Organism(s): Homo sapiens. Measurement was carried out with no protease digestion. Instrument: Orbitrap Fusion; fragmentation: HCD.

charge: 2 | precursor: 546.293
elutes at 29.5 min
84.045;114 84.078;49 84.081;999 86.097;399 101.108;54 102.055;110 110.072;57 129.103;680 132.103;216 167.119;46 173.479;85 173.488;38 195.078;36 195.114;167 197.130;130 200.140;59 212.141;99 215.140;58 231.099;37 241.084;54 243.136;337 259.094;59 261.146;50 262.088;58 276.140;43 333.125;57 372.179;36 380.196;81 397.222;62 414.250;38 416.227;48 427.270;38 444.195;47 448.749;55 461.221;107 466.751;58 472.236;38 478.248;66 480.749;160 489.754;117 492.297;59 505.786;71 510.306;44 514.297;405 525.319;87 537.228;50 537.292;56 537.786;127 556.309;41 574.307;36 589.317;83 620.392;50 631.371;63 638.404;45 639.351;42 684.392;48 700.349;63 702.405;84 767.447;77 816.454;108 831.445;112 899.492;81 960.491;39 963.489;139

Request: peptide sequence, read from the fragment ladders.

The uncharged mass of the precursor at m/z 546.293 (2+) is 1090.571 Da.

Starting from water plus a proton (19.018), the y series reads from the C-terminus:
y1 132.103: +113.085 = L/I
y2 261.146: +129.043 = E
y? 631.371: +370.225 = a gap, left open
y? 816.454: +185.083 = a gap, perhaps A + N, or G + Q
y? 963.489: +147.035 = M(+15.99)
End of the y ladder to MH+: 128.09 = K

Series: b; read from: N-terminus; start: a proton (1.007):
b2 276.140: +275.133 = a gap, perhaps F + Q, or K + M(+15.99)
b4 461.221: +185.081 = a gap, perhaps A + N, or G + Q
b5 589.317: +128.096 = K
b6 702.405: +113.088 = L/I
b7 831.445: +129.040 = E
b8 960.491: +129.046 = E
The gap from the last b ion to the whole peptide (MH+, less water) is 113.08, which corresponds to L/I

So far the sequence reads KM[+15.9949][185.081 Da]KLEEL, with masses in place of the unread parts. Read L as L or I.

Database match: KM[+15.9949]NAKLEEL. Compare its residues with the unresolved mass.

NA weighs 185.080, for the gap of 185.081.
Whole peptide: calculated 1090.569 Da, measured 1090.571.

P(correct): 0.98
Assignments:
84.045 immonium E-18
84.081 immonium K-17
86.097 immonium L/I
101.108 a1
102.055 immonium E
132.103 y1
212.141 b2-64
243.136 y2-18
261.146 y2
276.140 b2
333.125 internal-M[+15.9949]NA
372.179 y3-18
397.222 b4-64
416.227 b7^2
427.270 internal-NAKL
444.195 b4-17
461.221 b4
472.236 b8-17^2
480.749 b8^2
514.297 p-64^2
525.319 b5-64
537.292 p-18^2
537.786 p-17^2
589.317 b5
631.371 y5
638.404 b6-64
684.392 b6-18
702.405 b6
767.447 b7-64
816.454 y7
831.445 b7
899.492 y8-64
960.491 b8
963.489 y8